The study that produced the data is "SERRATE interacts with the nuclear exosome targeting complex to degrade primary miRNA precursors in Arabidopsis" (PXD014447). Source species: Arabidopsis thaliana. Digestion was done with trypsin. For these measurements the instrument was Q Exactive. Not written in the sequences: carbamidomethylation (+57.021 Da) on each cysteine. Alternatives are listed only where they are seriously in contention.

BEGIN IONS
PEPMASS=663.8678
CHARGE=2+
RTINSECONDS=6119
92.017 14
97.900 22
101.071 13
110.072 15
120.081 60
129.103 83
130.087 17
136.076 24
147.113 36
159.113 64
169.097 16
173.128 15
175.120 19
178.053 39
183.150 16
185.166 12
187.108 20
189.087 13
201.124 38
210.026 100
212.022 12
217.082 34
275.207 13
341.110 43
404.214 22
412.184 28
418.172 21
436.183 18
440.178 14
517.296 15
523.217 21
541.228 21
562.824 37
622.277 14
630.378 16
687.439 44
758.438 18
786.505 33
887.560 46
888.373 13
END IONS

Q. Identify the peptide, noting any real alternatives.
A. [-17.0265]-QGGDVTVGELLKK
Reliability: 0.99

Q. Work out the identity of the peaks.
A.
147.113  y1
275.207  y2
687.439  y6
786.505  y7
887.560  y8
341.110  b4
440.178  b5
541.228  b6
129.103  y1-H2O
130.087  y1-NH3
523.217  b6-H2O
622.277  b7-H2O
412.184  a5
101.071  immonium Q

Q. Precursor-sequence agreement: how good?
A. Theory gives m/z 663.8668; the error is then +1.5 ppm.

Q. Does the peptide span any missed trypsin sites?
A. The count is 1, after K12.

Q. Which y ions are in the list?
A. y1, y2, y6, y7 and y8.

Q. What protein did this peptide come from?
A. Phospholipase D alpha 2 (PLDALPHA2, Q9SSQ9), residues 248 to 260 (shared; other genes: 2).